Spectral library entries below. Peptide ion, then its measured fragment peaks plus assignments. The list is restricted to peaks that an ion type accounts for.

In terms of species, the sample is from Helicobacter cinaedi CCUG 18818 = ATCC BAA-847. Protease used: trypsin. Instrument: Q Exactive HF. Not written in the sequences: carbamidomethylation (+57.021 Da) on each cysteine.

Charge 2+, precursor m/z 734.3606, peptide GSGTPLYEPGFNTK
117.066 3 a2
120.081 3 imm F
129.102 6 y1-H2O
130.086 2 y1-NH3
131.082 10 internal GT-CO
136.076 3 imm Y
145.061 7 b2
147.113 5 y1
155.082 2 internal PG
159.077 6 internal GT
183.149 30 internal PL-CO
184.072 12 b3-H2O
211.144 19 internal PL
248.161 5 y2
275.135 4 a4
285.118 8 b4-H2O
293.114 3 internal YE
302.149 3 internal PGF
303.129 11 b4
345.178 4 y3-NH3
362.204 9 y3
374.208 8 internal PLY
382.171 3 b5-H2O
416.193 7 internal PGFN
475.256 3 internal TPLY
495.255 4 b6-H2O
503.250 9 internal PLYE
509.274 3 y4
517.240 4 internal PGFNT
566.296 5 y5
583.298 10 y10^2
645.338 9 y6-H2O
646.323 9 y6-NH3
663.347 100 y6
774.380 15 y7-H2O
792.390 15 y7
955.453 36 y8
1068.536 13 y9
1147.577 3 y10-H2O
1148.565 4 y10-NH3
1165.591 35 y10
Estimated confidence: 99%